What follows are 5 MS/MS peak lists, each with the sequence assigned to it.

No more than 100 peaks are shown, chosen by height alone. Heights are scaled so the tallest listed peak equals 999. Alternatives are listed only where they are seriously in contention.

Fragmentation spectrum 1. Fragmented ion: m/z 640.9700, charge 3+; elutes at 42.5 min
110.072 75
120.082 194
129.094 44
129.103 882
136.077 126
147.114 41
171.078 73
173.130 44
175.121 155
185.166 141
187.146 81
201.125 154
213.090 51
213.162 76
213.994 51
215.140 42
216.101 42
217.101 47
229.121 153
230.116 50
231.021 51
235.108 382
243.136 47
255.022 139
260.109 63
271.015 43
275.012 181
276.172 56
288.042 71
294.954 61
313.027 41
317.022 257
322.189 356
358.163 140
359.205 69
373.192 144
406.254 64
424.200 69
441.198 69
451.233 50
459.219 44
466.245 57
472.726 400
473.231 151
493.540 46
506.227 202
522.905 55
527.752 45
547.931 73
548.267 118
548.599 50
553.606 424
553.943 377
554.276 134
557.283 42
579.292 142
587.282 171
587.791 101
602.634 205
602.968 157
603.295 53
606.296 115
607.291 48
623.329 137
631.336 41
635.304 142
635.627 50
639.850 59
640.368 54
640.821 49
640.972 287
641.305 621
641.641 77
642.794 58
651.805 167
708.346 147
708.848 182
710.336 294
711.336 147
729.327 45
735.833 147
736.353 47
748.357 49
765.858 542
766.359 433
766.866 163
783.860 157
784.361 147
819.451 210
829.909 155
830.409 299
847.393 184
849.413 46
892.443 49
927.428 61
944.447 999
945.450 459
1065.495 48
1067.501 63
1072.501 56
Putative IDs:
- DFKDLETQPHMQEFR (confidence 0.99)
Calculated monoisotopic mass: 1919.8836 Da | Precursor mass error: +2.4 ppm | From protein: Prolyl 3-hydroxylase 1 (P3H1, Q32P28) | Observed mass: 1919.888 Da | Residues the ladder does not order: none
Matched peaks: 175.121 [y1 +R], 322.189 [y2 +F], 451.233 [y3 +E], 579.292 [y4 +Q], 710.336 [y5 +M], 847.393 [y6 +H], 424.200 [y6^2], 944.447 [y7 +P], 472.726 [y7^2], 1072.501 [y8 +Q], 587.282 [y9^2 +T], 651.805 [y10^2 +E], 708.346 [y11^2 +L], 765.858 [y12^2 +D], 829.909 [y13^2 +K], 553.606 [y13^3], 602.634 [y14^3 +F], 506.227 [b4], 748.357 [b6 +LE], 849.413 [b7 +T], 606.296 [b10^2 +QPH], 927.428 [y7-NH3], 527.752 [y8-H2O^2], 642.794 [y10-H2O^2], 373.192 [b3-H2O], 235.108 [a2], 635.304 [prec-NH3^3], 640.972 [prec^3], 201.125 [internal DL-CO], 215.140 [internal LE-CO], 229.121 [internal DL], 230.116 [internal TQ], 243.136 [internal LE], 260.109 [internal MQ], 276.172 [internal FK], 358.163 [internal DLE], 110.072 [H immonium], 120.082 [F immonium], 473.231 [y7^2 isotope], 553.943 [y13^3 isotope], 554.276 [y13^3 2nd isotope], 602.968 [y14^3 isotope], 641.305 [prec^3 isotope], 641.641 [prec^3 2nd isotope], 708.848 [y11^2 isotope], 711.336 [y5 isotope], 766.359 [y12^2 isotope], 766.866 [y12^2 2nd isotope], 830.409 [y13^2 isotope], 945.450 [y7 isotope]

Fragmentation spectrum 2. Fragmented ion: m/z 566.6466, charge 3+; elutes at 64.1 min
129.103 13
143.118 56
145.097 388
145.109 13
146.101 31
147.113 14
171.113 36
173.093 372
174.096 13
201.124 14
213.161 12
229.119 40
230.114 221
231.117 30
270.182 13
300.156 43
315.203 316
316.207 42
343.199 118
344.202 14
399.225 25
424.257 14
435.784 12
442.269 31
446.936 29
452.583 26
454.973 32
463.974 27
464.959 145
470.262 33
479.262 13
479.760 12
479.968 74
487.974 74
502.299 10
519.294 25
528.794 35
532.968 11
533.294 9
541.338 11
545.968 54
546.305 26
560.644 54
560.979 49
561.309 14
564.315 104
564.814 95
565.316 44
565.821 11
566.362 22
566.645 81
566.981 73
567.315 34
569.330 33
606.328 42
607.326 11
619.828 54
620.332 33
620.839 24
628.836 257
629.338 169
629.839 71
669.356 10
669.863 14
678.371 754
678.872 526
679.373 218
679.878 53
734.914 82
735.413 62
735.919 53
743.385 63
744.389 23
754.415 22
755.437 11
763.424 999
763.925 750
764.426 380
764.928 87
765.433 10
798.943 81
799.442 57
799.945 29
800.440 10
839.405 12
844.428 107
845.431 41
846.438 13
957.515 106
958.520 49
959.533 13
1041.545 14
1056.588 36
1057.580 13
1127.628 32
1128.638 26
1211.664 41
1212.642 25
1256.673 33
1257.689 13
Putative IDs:
- TAGIVEAVLTHSGFPAK (confidence 0.99)
Calculated monoisotopic mass: 1696.9148 Da | Precursor mass error: +1.9 ppm | From protein: Trafficking protein particle complex subunit 5 (TRAPPC5, Q8IUR0) | Observed mass: 1696.918 Da | Residues the ladder does not order: G13-F14, P15-A16
Matched peaks: 147.113 [y1 +K], 315.203 [y3 +PA], 519.294 [y5 +GF], 606.328 [y6 +S], 743.385 [y7 +H], 844.428 [y8 +T], 957.515 [y9 +L], 479.262 [y9^2], 1056.588 [y10 +V], 528.794 [y10^2], 1127.628 [y11 +A], 564.315 [y11^2], 1256.673 [y12 +E], 628.836 [y12^2], 678.371 [y13^2 +V], 734.914 [y14^2 +I], 763.424 [y15^2 +G], 798.943 [y16^2 +A], 173.093 [b2 +TA], 230.114 [b3 +G], 343.199 [b4 +I], 442.269 [b5 +V], 129.103 [y1-H2O], 201.124 [y2-NH3], 470.262 [y9-H2O^2], 619.828 [y12-H2O^2], 669.863 [y13-NH3^2], 754.415 [y15-H2O^2], 424.257 [b5-H2O], 145.097 [a2], 560.644 [prec-H2O^3], 566.645 [prec^3], 143.118 [internal GI-CO], 171.113 [internal GI], 213.161 [internal IV], 229.119 [internal VE], 270.182 [internal GIV], 300.156 [internal VEA], 399.225 [internal GIVE], 146.101 [a2 isotope], 174.096 [b2 isotope], 231.117 [b3 isotope], 316.207 [y3 isotope], 344.202 [b4 isotope], 479.760 [y9^2 isotope], 560.979 [prec-H2O^3 isotope], 561.309 [prec-H2O^3 2nd isotope], 564.814 [y11^2 isotope], 565.316 [y11^2 2nd isotope], 565.821 [y11^2 3rd isotope], 566.981 [prec^3 isotope], 567.315 [prec^3 2nd isotope], 607.326 [y6 isotope], 620.332 [y12-H2O^2 isotope], 620.839 [y12-H2O^2 2nd isotope], 629.338 [y12^2 isotope], 629.839 [y12^2 2nd isotope], 678.872 [y13^2 isotope], 679.373 [y13^2 2nd isotope], 679.878 [y13^2 3rd isotope], 735.413 [y14^2 isotope], 735.919 [y14^2 2nd isotope], 744.389 [y7 isotope], 763.925 [y15^2 isotope], 764.426 [y15^2 2nd isotope], 764.928 [y15^2 3rd isotope], 799.442 [y16^2 isotope], 799.945 [y16^2 2nd isotope], 800.440 [y16^2 3rd isotope], 845.431 [y8 isotope], 846.438 [y8 2nd isotope], 958.520 [y9 isotope], 1128.638 [y11 isotope]

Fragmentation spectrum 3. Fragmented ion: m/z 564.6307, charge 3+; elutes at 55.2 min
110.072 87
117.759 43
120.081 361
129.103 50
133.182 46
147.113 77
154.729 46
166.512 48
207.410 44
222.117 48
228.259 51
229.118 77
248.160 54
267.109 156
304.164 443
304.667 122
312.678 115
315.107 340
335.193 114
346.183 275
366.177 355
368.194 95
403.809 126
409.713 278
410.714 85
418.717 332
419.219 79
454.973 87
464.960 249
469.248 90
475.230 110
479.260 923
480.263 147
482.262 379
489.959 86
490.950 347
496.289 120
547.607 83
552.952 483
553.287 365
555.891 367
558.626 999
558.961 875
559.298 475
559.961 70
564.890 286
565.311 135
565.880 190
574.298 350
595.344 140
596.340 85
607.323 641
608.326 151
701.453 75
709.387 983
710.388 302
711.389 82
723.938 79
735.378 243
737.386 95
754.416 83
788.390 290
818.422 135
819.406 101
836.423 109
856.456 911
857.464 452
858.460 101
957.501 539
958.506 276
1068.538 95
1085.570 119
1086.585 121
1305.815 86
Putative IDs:
- HEVIQQTFNLFSTK (confidence 0.99)
Calculated monoisotopic mass: 1690.8679 Da | Precursor mass error: +1.4 ppm | From protein: Interferon alpha-6 (IFNA6, P05013) | Observed mass: 1690.870 Da | Residues the ladder does not order: H1-E2
Matched peaks: 147.113 [y1 +K], 248.160 [y2 +T], 335.193 [y3 +S], 482.262 [y4 +F], 595.344 [y5 +L], 709.387 [y6 +N], 856.456 [y7 +F], 957.501 [y8 +T], 1085.570 [y9 +Q], 267.109 [b2 +HE], 366.177 [b3 +V], 479.260 [b4 +I], 607.323 [b5 +Q], 304.164 [b5^2], 735.378 [b6 +Q], 368.194 [b6^2], 836.423 [b7 +T], 418.717 [b7^2], 129.103 [y1-H2O], 1068.538 [y9-NH3], 818.422 [b7-H2O], 819.406 [b7-NH3], 409.713 [b7-H2O^2], 558.626 [prec-H2O^3], 229.118 [internal EV], 110.072 [H immonium], 120.081 [F immonium], 304.667 [b5^2 isotope], 419.219 [b7^2 isotope], 480.263 [b4 isotope], 558.961 [prec-H2O^3 isotope], 559.298 [prec-H2O^3 2nd isotope], 608.326 [b5 isotope], 710.388 [y6 isotope], 711.389 [y6 2nd isotope], 857.464 [y7 isotope], 858.460 [y7 2nd isotope], 958.506 [y8 isotope]

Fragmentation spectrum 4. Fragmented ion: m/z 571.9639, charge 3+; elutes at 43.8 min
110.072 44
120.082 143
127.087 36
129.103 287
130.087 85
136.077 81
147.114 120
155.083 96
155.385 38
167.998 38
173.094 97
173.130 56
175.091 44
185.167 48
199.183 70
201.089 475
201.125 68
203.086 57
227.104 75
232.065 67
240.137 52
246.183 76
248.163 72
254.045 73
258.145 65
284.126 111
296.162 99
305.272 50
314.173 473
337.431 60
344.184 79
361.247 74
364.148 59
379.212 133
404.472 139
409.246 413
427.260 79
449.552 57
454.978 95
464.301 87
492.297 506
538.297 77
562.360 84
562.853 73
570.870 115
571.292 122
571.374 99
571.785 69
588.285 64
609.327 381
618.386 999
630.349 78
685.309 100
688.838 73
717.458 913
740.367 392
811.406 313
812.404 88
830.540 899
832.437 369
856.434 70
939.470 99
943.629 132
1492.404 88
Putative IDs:
- GHALLPGEGAAMAEYVK (confidence 0.99)
Calculated monoisotopic mass: 1712.8556 Da | Precursor mass error: +8.3 ppm | Observed mass: 1712.870 Da | Residues the ladder does not order: G1-L4, P6-E8
Matched peaks: 147.114 [y1 +K], 246.183 [y2 +V], 409.246 [y3 +Y], 538.297 [y4 +E], 609.327 [y5 +A], 740.367 [y6 +M], 811.406 [y7 +A], 939.470 [y9 +GA], 379.212 [b4], 492.297 [b5 +L], 832.437 [b9], 129.103 [y1-H2O], 130.087 [y1-NH3], 296.162 [y5-H2O^2], 464.301 [a5], 284.126 [internal PGE], 110.072 [H immonium], 136.077 [Y immonium], 812.404 [y7 isotope]

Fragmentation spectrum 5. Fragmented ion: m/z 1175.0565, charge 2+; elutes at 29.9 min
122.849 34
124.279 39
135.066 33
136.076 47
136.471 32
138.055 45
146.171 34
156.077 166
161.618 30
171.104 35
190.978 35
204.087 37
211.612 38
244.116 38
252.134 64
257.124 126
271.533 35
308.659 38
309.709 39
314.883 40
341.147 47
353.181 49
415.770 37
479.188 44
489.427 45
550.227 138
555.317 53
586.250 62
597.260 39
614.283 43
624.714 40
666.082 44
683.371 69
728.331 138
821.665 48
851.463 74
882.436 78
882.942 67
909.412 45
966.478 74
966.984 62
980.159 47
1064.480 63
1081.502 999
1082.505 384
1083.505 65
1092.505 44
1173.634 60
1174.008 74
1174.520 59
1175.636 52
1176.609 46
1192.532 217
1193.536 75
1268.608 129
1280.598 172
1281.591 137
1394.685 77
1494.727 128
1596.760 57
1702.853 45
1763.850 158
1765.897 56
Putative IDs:
- GDASSPAPATTLAQPQQNQTQTH (confidence 0.90)
Calculated monoisotopic mass: 2348.0993 Da | Precursor mass error: -0.4 ppm | From protein: Ubiquitin-associated protein 2-like (UBAP2L, Q14157) | Observed mass: 2348.098 Da | Residues the ladder does not order: G1-S5, P6-A7, P8-T10, T11-L12, A13-Q14, P15-Q17, Q19-Q21
Matched peaks: 156.077 [y1 +H], 257.124 [y2 +T], 614.283 [y5 +QTQ], 728.331 [y6 +N], 1081.502 [y9 +PQQ], 1280.598 [y11 +AQ], 1494.727 [y13 +TL], 1763.850 [y16 +PAT], 882.436 [y16^2], 966.478 [y18^2 +PA], 586.250 [b7], 1268.608 [b14], 597.260 [y5-NH3], 1064.480 [y9-NH3], 1192.532 [y10-NH3], 353.181 [internal SPAP], 555.317 [internal PATTLA], 882.942 [y16^2 isotope], 966.984 [y18^2 isotope], 1082.505 [y9 isotope], 1083.505 [y9 2nd isotope], 1193.536 [y10-NH3 isotope], 1281.591 [y11 isotope]

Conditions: Origin (species): Homo sapiens. Fragmentation: HCD.